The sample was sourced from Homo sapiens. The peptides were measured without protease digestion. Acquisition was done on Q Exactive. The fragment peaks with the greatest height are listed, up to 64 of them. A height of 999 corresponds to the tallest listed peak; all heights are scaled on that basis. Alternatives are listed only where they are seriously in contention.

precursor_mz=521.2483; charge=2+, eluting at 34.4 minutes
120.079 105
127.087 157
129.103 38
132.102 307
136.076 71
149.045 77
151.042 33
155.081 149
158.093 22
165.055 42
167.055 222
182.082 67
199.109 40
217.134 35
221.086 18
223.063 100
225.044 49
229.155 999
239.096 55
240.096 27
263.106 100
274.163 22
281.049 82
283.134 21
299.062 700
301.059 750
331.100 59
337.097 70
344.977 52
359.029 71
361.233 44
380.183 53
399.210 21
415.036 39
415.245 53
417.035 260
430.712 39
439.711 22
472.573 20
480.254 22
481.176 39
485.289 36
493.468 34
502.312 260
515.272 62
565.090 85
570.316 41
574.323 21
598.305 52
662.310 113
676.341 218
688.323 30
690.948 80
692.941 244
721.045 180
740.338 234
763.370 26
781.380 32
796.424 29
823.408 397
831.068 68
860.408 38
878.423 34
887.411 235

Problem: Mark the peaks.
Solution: y1 +Y (182.082) | y2 +T (283.134) | y3 +P (380.183) | y6 +GRM[+15.9949] (740.338) | y7 +F (887.411) | b2 +GP (155.081) | b5 +FGR (515.272) | b6 +M[+15.9949] (662.310) | b8 +PT (860.408) | b8++ (430.712) | y6-CH4SO (676.341) | y7-CH4SO (823.408) | a2 (127.087) | imm(F) (120.079) | imm(Y) (136.076)

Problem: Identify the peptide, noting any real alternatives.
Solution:
1. GPFGRM[+15.9949]PTY | 0.99

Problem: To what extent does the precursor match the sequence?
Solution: Calculation gives m/z 521.2448, hence an error of +6.8 ppm.

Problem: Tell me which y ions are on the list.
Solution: y1, y2, y3, y6 and y7.

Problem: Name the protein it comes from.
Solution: Protein LSM14 homolog A (LSM14A, Q8ND56), residues 112 to 120.

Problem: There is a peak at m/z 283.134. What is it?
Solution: Peak m/z 283.134 -> y2: the last 2 residues (TY), charge 1+.